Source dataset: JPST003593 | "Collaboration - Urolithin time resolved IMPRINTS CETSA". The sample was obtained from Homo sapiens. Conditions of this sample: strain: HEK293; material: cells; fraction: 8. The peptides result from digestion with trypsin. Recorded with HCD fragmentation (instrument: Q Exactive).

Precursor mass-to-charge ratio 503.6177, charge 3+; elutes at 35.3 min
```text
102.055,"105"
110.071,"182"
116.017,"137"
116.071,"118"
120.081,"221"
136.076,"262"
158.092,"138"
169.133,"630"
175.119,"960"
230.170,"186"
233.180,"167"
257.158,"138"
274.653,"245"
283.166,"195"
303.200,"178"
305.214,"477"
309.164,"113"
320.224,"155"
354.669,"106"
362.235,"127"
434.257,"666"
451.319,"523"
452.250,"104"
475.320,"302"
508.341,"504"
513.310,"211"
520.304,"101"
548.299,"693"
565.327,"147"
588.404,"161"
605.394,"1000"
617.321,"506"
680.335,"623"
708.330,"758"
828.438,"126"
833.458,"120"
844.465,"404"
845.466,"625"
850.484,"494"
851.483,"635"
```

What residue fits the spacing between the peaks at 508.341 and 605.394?
Here the gap is 97.053, a match for proline (P) with its residue mass of 97.053.

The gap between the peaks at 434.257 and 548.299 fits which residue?
The gap is 114.042, which matches asparagine (N), residue mass 114.043.

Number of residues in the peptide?
Peptide length = 8 residues.

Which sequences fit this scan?
(+304.21)-ENC(+57.02)PVPGK(+304.21)
Match probability: 0.99

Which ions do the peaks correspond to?
  102.055 E immonium
  303.200 y3++
  305.214 whole tag
  434.257 b1
  451.319 y1
  508.341 y2
  520.304 a2
  548.299 b2
  605.394 y3
  680.335 a3
  708.330 b3

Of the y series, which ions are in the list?
y1, y2 and y3.

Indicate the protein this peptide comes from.
Thymidine kinase, cytosolic (TK1, P04183), residues 204 to 211.

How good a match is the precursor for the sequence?
Calculation gives m/z 503.6177, hence an error of -0.1 ppm.